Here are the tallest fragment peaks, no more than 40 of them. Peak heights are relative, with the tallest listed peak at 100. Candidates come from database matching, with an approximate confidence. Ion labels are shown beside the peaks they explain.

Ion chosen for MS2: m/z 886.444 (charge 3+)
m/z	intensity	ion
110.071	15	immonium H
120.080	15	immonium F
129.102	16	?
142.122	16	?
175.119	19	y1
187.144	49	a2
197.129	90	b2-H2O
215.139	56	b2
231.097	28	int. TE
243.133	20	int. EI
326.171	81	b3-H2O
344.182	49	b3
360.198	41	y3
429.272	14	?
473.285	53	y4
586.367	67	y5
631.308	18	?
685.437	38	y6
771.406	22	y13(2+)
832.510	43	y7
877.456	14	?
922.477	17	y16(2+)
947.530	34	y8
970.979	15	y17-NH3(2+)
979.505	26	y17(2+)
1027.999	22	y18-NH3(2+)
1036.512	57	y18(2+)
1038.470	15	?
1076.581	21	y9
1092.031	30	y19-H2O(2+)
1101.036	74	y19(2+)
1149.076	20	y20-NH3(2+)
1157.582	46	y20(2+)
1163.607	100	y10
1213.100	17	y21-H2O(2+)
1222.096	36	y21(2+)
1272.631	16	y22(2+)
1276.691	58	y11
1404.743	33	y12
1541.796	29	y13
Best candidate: LTEIENNSSQHQISEDFVILANR
How sure: 99%
Competing matches: none close
Modified residues: none | Formula: C113H181N33O41 | Bonds covered: 19 of 22 | Residues whose order the peaks leave open: S8-Q10, A21-N22

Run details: Sample details: run type: standard. Method used for fragmentation: HCD. These are synthetic peptides, not a digest.